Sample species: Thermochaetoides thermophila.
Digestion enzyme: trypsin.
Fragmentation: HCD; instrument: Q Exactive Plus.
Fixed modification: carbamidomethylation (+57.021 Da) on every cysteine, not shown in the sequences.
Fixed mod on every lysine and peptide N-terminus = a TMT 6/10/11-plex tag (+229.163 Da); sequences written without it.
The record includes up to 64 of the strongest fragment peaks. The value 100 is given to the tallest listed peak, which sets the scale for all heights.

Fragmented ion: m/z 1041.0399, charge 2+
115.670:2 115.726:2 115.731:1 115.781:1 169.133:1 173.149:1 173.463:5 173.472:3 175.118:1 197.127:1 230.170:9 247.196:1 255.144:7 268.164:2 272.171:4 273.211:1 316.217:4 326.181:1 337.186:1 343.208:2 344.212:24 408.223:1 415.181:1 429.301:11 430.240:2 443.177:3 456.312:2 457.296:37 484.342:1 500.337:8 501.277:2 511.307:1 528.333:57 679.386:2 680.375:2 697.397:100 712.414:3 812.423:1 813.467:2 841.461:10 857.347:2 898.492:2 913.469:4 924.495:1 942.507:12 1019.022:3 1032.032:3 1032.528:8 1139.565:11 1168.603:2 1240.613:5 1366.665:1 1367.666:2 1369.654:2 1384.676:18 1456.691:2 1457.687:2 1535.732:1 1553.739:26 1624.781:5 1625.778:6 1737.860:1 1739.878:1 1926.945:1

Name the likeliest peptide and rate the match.
NLAPSETPETDPVASAPR (0.99)

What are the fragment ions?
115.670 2 ?
115.726 2 ?
115.731 1 ?
115.781 1 ?
169.133 1 internal PV-28
173.149 1 ?
173.463 5 ?
173.472 3 ?
175.118 1 y1
197.127 1 internal PV
230.170 9 whole tag
247.196 1 ?
255.144 7 y2-17
268.164 2 internal PVA
272.171 4 y2
273.211 1 ?
316.217 4 a1
326.181 1 y3-17
337.186 1 ?
343.208 2 y3
344.212 24 b1
408.223 1 ?
415.181 1 internal PSET
429.301 11 a2
430.240 2 y4
443.177 3 internal PETD
456.312 2 ?
457.296 37 b2
484.342 1 ?
500.337 8 a3
501.277 2 y5
511.307 1 b3-17
528.333 57 b3
679.386 2 y7-18
680.375 2 y7-17
697.397 100 y7
712.414 3 b5
812.423 1 y8
813.467 2 a6
841.461 10 b6
857.347 2 ?
898.492 2 ?
913.469 4 y9
924.495 1 b7-18
942.507 12 b7
1019.022 3 ?
1032.032 3 precursor-18(2+)
1032.528 8 precursor-17(2+)
1139.565 11 y11
1168.603 2 b9
1240.613 5 y12
1366.665 1 b11-18
1367.666 2 b11-18 isotope
1369.654 2 y13
1384.676 18 b11
1456.691 2 y14
1457.687 2 y14 isotope
1535.732 1 y15-18
1553.739 26 y15
1624.781 5 y16
1625.778 6 y16 isotope
1737.860 1 y17
1739.878 1 ?
1926.945 1 ?

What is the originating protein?
Superoxide dismutase (CTHT_0068710, G0SH51, Chaetomium thermophilum), residues 113 to 130.

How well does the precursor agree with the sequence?
The error is +0.6 ppm relative to the theoretical m/z of 1041.0393.

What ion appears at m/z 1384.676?
m/z 1384.676, ion b11, the first 11 residues (NLAPSETPETD), charge 1+.

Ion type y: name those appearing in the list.
y1, y2, y3, y4, y5, y7, y8, y9, y11, y12, y13, y14, y15, y16 and y17.